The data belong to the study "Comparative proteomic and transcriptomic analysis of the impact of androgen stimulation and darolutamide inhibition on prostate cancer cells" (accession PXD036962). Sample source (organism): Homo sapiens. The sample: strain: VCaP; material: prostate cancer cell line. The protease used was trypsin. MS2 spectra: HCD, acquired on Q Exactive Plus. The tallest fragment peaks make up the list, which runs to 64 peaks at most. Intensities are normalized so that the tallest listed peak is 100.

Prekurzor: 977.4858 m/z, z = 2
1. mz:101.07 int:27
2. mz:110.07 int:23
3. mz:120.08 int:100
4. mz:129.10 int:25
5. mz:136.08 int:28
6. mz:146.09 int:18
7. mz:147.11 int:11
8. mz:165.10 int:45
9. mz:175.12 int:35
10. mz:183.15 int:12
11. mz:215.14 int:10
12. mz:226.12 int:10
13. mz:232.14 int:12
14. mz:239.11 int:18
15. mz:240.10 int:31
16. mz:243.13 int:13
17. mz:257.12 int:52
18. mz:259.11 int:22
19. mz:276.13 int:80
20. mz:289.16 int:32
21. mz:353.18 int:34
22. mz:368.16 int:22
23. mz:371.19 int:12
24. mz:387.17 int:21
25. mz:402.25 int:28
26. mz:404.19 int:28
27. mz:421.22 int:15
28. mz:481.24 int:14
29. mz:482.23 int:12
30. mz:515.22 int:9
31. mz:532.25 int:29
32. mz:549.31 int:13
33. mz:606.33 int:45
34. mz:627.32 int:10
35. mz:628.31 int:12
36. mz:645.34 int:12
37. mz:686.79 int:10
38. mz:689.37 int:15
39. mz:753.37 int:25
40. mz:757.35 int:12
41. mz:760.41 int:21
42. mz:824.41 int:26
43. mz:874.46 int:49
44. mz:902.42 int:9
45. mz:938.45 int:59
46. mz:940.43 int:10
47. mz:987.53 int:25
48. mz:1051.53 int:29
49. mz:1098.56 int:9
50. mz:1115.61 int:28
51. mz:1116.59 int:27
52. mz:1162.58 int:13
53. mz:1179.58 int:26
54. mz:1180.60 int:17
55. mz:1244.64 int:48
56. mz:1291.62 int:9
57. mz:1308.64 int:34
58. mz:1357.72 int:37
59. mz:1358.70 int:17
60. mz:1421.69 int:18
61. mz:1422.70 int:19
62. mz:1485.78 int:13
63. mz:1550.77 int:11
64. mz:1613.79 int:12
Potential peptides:
- FQQQLEQLNAM(ox)GFLNR with an M+1 precursor (prob. 0.90)
Mods: oxidation on M11; Elemental formula: C85H133N25O26S; Monoisotopic mass: 1951.9574 Da; Bonds covered: 13 of 15; Observed mass: 1952.957 Da (M+1 peak); Order not fixed by the main ion series: F1-Q2, E6-Q7
Peak labels:
mz,ion
101.07,Q immonium
120.08,F immonium
175.12,y1
215.14,int LE-CO
243.13,int LE
257.12,int QQ
259.11,b2-NH3
276.13,b2
289.16,y2
353.18,int QLE-H2O
371.19,int QLE
387.17,b3-NH3
402.25,y3
404.19,b3
515.22,b4-NH3
532.25,b4
549.31,y4
606.33,y5
627.32,b5-H2O
628.31,b5-NH3
645.34,b5
689.37,y6-CH4SO
753.37,y6
757.35,b6-NH3
760.41,y7-CH4SO
824.41,y7
874.46,y8-CH4SO
938.45,y8
987.53,y9-CH4SO
1051.53,y9
1162.58,y10-NH3
1244.64,y11-CH4SO
1291.62,y11-NH3
1308.64,y11
1357.72,y12-CH4SO
1485.78,y13-CH4SO